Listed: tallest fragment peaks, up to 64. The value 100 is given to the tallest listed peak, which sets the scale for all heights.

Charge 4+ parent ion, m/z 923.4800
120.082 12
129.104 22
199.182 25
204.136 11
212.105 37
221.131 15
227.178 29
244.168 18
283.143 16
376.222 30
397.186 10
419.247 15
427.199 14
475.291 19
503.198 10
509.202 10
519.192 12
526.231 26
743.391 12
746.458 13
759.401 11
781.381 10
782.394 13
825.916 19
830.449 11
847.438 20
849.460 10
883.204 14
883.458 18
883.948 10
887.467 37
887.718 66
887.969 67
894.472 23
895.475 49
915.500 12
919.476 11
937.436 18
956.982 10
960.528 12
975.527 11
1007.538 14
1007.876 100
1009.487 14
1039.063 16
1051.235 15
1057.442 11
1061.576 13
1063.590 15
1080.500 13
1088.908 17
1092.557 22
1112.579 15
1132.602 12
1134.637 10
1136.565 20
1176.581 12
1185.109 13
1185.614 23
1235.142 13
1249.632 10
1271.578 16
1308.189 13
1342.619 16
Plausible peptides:
1) GSPNANEPPLVFVGKGITFDSGGISIKASANMDLMR, probability 90%
Elemental formula: C161H260N44O51S2
Monoisotopic mass: 3689.8546 Da
Mass error: +9.8 ppm
Precursor neutral mass: 3689.891 Da
Explained peaks:
m/z 120.082: Imm-F
m/z 283.143: PNA internal
m/z 397.186: PNAN internal
m/z 419.247: y3
m/z 427.199: b5
m/z 526.231: PNANE internal
m/z 782.394: y15²⁺
m/z 825.916: y16²⁺
m/z 830.449: b17-H2O²⁺
m/z 887.467: y34⁴⁺
m/z 887.718: y34⁴⁺+i
m/z 887.969: y34⁴⁺+2i
m/z 937.436: y8
m/z 956.982: y18²⁺
m/z 975.527: y28³⁺
m/z 1007.876: y29³⁺
m/z 1088.908: y31³⁺
m/z 1092.557: y21²⁺
m/z 1112.579: y32³⁺
m/z 1136.565: y10
m/z 1176.581: y23-NH3²⁺
m/z 1185.109: y23²⁺
m/z 1185.614: y23²⁺+i
m/z 1249.632: y11
m/z 1308.189: y25²⁺

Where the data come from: Sample: Homo sapiens. Peptides were generated by digestion with trypsin. Fragmentation was carried out by HCD.